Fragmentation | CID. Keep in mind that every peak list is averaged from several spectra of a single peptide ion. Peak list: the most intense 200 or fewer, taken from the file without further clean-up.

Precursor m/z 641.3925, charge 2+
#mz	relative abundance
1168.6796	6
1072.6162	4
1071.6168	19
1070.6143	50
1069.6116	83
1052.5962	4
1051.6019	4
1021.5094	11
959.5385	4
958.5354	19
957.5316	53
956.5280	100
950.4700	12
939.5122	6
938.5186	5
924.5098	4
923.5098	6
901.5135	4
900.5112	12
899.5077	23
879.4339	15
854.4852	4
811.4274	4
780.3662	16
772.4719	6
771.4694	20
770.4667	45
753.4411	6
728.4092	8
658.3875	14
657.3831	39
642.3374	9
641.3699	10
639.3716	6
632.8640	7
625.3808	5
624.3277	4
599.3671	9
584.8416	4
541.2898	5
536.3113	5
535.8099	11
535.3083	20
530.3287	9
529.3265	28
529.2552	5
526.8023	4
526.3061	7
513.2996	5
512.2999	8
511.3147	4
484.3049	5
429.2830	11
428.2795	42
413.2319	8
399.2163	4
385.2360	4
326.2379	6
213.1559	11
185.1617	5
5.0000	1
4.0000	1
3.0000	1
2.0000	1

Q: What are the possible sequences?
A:
1) LVLGELQTPAIK [99%]

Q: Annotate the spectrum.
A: 185.1617 is a2, 213.1559 is b2, 326.2379 is b3, 399.2163 is int. VLGE, 413.2319 is int. LGEL, 428.2795 is y4, 429.2830 is y4 iso1, 484.3049 is a5, 511.3147 is y5-H2O, 512.2999 is b5, 513.2996 is b5 iso1, 526.3061 is y10-H2O++, 526.8023 is y10-H2O++ iso1, 529.3265 is y5, 530.3287 is y5 iso1, 535.3083 is y10++, 535.8099 is y10++ iso1, 536.3113 is y10++ iso2, 584.8416 is y11++, 625.3808 is b6, 632.8640 is prec-NH3++, 639.3716 is y6-H2O, 657.3831 is y6, 658.3875 is y6 iso1, 753.4411 is b7, 770.4667 is y7, 771.4694 is y7 iso1, 772.4719 is y7 iso2, 854.4852 is b8, 899.5077 is y8, 900.5112 is y8 iso1, 901.5135 is y8 iso2, 938.5186 is y9-H2O, 939.5122 is y9-H2O iso1, 956.5280 is y9, 957.5316 is y9 iso1, 958.5354 is y9 iso2, 959.5385 is y9 iso3, 1051.6019 is y10-H2O, 1052.5962 is y10-H2O iso1, 1069.6116 is y10, 1070.6143 is y10 iso1, 1071.6168 is y10 iso2, 1072.6162 is y10 iso3, 1168.6796 is y11

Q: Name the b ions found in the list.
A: b2, b3, b5, b6, b7 and b8.

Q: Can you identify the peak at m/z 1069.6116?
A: Peak at m/z 1069.6116, assigned y10: the last 10 residues (LGELQTPAIK), charge 1+.

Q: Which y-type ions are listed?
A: y4, y5, y6, y7, y8, y9, y10 and y11.